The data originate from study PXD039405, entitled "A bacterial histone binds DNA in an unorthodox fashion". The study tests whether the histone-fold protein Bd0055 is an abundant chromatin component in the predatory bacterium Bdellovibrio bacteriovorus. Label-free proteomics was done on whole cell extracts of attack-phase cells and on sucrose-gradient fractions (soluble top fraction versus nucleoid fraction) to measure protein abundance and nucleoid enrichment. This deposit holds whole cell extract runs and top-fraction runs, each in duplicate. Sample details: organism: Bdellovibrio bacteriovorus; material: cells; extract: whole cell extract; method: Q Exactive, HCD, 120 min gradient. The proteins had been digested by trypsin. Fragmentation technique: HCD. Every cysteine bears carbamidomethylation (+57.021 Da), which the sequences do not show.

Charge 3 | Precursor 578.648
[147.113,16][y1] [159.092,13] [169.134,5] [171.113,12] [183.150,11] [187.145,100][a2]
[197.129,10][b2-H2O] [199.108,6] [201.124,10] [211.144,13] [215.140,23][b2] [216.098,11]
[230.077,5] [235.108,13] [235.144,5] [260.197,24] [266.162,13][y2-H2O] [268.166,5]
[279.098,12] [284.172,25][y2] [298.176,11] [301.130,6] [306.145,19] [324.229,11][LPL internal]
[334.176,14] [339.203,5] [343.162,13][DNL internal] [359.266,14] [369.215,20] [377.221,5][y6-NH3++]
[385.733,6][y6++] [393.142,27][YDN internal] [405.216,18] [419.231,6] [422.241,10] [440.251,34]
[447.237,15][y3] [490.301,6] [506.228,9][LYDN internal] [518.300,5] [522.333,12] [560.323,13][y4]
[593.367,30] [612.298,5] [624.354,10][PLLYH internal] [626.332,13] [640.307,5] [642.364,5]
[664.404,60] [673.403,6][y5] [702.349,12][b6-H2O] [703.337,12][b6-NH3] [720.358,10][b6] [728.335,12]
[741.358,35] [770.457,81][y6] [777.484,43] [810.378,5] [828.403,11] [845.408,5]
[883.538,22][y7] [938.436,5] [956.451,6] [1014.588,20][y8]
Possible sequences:
- TLYDNLMLPLLYHK: 0.99
PTMs: none; Calculated monoisotopic mass: 1732.9222 Da; Backbone bonds with an ion: 9 of 13; Protein match: ABC transporter ATP-binding protein (B9G79_10185, A0A1Z3N8W2); Protein positions: 99-112; Measured neutral mass: 1732.922 Da; Order taken from the database: T1-L2, Y3-L6
Further peaks fit a co-eluting peptide: TPVAAWDSQLAAYVLK (3+), giving b2 199.108, y2 260.197, b3 298.176, y3 359.266, b4 369.215, b5 440.251, y4 522.333, y5 593.367, b6 626.332, y6 664.404, b7 741.358, y7 777.484, b9 956.451